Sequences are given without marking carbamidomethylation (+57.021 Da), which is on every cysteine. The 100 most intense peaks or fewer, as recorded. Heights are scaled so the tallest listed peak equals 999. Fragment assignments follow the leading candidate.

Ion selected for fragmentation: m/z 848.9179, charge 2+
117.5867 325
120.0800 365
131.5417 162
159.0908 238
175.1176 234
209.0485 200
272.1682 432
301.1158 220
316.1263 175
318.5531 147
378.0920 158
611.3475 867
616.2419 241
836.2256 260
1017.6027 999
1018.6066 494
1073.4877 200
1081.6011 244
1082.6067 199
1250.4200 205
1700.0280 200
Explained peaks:
175.1176,y1 +R
272.1682,y2 +P
611.3475,y5 +PIE
1081.6011,y9
301.1158,b4
616.2419,b6 +WE
1017.6027,y9-CH4SO
316.1263,int WE
159.0908,Imm-W
1018.6066,y9-CH4SO isotope
1082.6067,y9 isotope
Top hit: AGGDWEPM[+15.9949]LLPIEPR
Est. probability: 0.90
Competing matches: none in contention
Monoisotopic mass: 1695.8290 Da; Error: -4.6 ppm; Intensity explained: 66%; Bond coverage: 5 of 14; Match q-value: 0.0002; Protein's organism: Nitrospira moscoviensis; Residues whose order the peaks leave open: A1-D4, W5-E6, P7-L10, P11-E13

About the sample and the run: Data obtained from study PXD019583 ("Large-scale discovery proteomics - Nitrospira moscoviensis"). Origin (species): Nitrospira moscoviensis. Sample details: run type: fraction series; strain: M-1; genome: NZ_CP011801.1; material: cells; medium: NOB mineral salts medium with nitrite; setting: membrane bioreactor, steady state; extract: soluble protein fraction, high pH reversed-phase fractionated; fraction: high pH fraction 5. The sample was digested using trypsin. Mass spectrometer used: Q Exactive.